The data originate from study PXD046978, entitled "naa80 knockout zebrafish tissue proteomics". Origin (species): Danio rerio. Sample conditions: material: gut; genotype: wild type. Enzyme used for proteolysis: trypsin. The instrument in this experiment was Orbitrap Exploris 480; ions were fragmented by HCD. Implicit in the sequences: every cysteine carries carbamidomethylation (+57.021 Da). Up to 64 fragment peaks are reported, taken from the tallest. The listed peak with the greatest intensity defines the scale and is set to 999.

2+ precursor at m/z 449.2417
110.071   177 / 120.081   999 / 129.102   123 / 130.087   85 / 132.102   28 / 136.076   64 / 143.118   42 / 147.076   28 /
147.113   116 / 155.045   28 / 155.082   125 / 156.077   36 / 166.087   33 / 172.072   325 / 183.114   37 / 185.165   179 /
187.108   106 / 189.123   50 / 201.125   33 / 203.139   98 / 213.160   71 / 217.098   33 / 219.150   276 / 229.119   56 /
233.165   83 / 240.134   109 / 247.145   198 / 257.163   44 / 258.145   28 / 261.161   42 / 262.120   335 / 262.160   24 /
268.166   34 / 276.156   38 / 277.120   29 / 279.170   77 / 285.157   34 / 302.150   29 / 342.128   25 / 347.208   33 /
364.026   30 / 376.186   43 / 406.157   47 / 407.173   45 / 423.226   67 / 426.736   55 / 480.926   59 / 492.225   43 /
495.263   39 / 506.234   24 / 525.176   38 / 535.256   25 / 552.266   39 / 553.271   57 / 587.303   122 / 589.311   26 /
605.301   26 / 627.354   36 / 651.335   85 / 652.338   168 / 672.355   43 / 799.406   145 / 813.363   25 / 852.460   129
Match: VFVEFEK (strong, 90%)
Mods: none | Elemental formula: C44H64N8O12 | Precursor mass error: +5.0 ppm | Intensity explained: 37% | Bond coverage: 5 of 6 | Protein: Vitellogenin 2 (vtg2, Q1MTC4) | Protein positions: 263-269
Interpreted peaks: imm. F = 120.081 | y1-H2O = 129.102 | y1-NH3 = 130.087 | y1 = 147.113 | a2 = 219.150 | b2 = 247.145 | y2-H2O = 258.145 | y2 = 276.156 | int FVE = 376.186 | y3 = 423.226 | y4 = 552.266 | y5 = 651.335